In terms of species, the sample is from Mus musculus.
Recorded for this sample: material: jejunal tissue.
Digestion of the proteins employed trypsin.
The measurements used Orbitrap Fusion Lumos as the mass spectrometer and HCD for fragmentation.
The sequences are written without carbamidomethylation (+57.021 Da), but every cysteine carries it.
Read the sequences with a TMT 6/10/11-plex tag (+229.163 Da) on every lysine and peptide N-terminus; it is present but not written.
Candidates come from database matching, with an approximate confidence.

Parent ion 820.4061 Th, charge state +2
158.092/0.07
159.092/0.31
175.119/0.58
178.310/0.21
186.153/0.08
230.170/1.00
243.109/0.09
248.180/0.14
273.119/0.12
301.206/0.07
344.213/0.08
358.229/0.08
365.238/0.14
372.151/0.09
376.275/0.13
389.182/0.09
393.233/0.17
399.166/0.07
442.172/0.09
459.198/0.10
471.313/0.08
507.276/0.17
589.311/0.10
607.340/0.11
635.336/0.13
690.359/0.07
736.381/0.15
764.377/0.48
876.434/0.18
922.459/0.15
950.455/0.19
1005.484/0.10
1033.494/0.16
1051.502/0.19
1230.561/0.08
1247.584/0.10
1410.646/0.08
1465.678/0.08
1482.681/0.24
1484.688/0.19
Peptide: YNQEWTLWDR, 99%
Mods: only the fixed ones
Elemental formula: C73[13C]4H107N18[15N]O21
Mass error: -1.0 ppm
Bonds covered: 7 of 9
Organism: Mus musculus
Observed mass: 1638.798 Da
Specificity: one end was not made by the enzyme
Order not fixed by the main ion series: L7-D9
Fragment annotation: 175.119 y1, 589.311 y4, 690.359 y5, 876.434 y6, 1005.484 y7, 1247.584 y9, 393.233 b1, 507.276 b2, 635.336 b3, 764.377 b4, 950.455 b5, 1051.502 b6, 1465.678 b9, 158.092 y1-17, 273.119 y2-17, 459.198 y3-17, 1230.561 y9-17, 1033.494 b6-18, 365.238 a1, 607.340 a3, 736.381 a4, 922.459 a5, 243.109 int. NQ, 372.151 int. NQE, 159.092 Imm-W, 230.170 intact tag